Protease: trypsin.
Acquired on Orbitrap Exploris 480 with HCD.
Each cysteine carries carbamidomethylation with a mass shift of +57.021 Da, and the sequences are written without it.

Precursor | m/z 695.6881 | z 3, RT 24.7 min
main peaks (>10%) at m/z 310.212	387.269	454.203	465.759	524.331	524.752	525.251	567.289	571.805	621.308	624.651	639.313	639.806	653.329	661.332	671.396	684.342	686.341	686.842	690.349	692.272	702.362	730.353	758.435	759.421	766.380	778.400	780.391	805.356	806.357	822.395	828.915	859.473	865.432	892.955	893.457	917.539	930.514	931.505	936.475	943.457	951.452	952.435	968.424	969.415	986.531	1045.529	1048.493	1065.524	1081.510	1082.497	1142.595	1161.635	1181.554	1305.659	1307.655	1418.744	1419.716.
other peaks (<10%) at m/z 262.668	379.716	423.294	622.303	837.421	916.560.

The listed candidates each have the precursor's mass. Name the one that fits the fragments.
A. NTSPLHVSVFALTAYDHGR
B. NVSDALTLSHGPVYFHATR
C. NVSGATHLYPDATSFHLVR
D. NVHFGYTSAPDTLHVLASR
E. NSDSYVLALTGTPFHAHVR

Selected: C, NVSGATHLYPDATSFHLVR. b and y ions that find a matching peak: 0 for A, 3 for B, 21 for C, 1 for D and 0 for E.

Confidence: very strong, 99%
Fragment matches: 262.668 y(4)++ | 379.716 y(6)++ | 387.269 y(3) | 465.759 y(8)++ | 524.331 y(4) | 571.805 y(10)++ | 624.651 y(17)+++ | 653.329 y(11)++ | 671.396 y(5) | 758.435 y(6) | 778.400 y(13)++ | 780.391 b(8) | 828.915 y(14)++ | 859.473 y(7) | 892.955 y(16)++ | 893.457 y(16)++ M+1 | 930.514 y(8) | 936.475 y(17)++ | 943.457 b(9) | 1045.529 y(9) | 1142.595 y(10) | 1305.659 y(11) | 1418.744 y(12)
Further peaks fit a co-eluting peptide: LPVIYICENNR, charge 2, m/z 695.86; its peaks: 310.212 b(3) | 423.294 b(4) | 692.272 y(5) | 805.356 y(6) | 968.424 y(7) | 1081.510 y(8)